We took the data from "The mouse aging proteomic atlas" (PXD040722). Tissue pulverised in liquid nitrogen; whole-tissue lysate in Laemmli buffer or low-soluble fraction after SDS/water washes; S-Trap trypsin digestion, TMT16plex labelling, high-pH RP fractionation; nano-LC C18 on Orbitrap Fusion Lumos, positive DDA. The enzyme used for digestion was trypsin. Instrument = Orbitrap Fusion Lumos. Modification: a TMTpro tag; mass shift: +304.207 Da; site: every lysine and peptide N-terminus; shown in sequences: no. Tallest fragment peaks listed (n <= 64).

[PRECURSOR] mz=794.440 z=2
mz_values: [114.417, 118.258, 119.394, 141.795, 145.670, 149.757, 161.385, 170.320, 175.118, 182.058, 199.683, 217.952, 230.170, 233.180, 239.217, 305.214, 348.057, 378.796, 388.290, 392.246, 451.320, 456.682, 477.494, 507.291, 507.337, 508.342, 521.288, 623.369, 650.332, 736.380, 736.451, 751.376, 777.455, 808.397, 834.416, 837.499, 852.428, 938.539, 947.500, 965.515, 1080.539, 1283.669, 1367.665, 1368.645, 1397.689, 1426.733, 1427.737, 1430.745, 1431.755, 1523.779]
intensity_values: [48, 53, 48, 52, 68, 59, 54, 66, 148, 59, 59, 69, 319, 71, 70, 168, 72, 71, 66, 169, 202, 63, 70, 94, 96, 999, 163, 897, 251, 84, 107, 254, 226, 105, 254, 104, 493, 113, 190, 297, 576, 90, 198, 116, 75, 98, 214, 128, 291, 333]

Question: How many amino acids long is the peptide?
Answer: 9 residues.

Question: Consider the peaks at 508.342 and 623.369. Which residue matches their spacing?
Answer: The interval measures 115.027 and matches aspartate (D), residue mass 115.027.

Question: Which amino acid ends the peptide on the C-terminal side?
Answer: Lysine, symbol K.

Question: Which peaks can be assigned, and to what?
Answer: 305.214: intact tag, 392.246: b1, 451.320: y1, 508.342: y2, 521.288: b2, 623.369: y3, 650.332: b3, 736.451: y4, 751.376: b4, 834.416: b5-18, 837.499: y5, 852.428: b5, 938.539: y6, 947.500: b6-18, 965.515: b6, 1080.539: b7

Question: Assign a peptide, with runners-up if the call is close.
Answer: SEETTIDGK, probability 0.99

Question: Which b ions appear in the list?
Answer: b1, b2, b3, b4, b5, b6 and b7.

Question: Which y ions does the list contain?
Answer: y1, y2, y3, y4, y5 and y6.

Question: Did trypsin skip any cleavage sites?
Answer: The peptide contains none.